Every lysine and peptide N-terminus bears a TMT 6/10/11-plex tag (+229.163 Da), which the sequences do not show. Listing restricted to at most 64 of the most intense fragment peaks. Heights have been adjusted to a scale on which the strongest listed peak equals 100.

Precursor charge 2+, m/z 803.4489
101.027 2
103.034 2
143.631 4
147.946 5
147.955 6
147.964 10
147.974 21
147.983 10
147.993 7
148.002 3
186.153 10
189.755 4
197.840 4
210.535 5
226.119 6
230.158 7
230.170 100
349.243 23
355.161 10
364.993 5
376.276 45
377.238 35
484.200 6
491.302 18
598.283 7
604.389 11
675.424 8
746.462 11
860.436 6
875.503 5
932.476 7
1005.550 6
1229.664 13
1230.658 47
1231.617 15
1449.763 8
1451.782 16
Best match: FPQEEAAIDK
Conf.: almost certain, 99%
PTMs: only the fixed ones
Molecular formula: C67[13C]8H118N14[15N]2O22
Theoretical neutral mass: 1604.8816 Da
Share of listed intensity explained: 56%
Bonds covered: 7 of 9
Residues the ladder does not order: P2-E4
Fragment assignments:
101.027 2 ?
103.034 2 ?
143.631 4 ?
147.946 5 ?
147.955 6 ?
147.964 10 ?
147.974 21 ?
147.983 10 ?
147.993 7 ?
148.002 3 ?
186.153 10 ?
189.755 4 ?
197.840 4 ?
210.535 5 ?
226.119 6 ?
230.158 7 ?
230.170 100 intact tag
349.243 23 a1
355.161 10 internal PQE
364.993 5 ?
376.276 45 y1
377.238 35 b1
484.200 6 ?
491.302 18 y2
598.283 7 ?
604.389 11 y3
675.424 8 y4
746.462 11 y5
860.436 6 b5
875.503 5 y6
932.476 7 ?
1005.550 6 ?
1229.664 13 y9
1230.658 47 ?
1231.617 15 ?
1449.763 8 ?
1451.782 16 ?

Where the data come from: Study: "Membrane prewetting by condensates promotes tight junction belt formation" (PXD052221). The sample was obtained from Canis lupus familiaris. Sample conditions: strain: MDCK-II. The protease used was trypsin. Acquisition instrument: Orbitrap Fusion Lumos.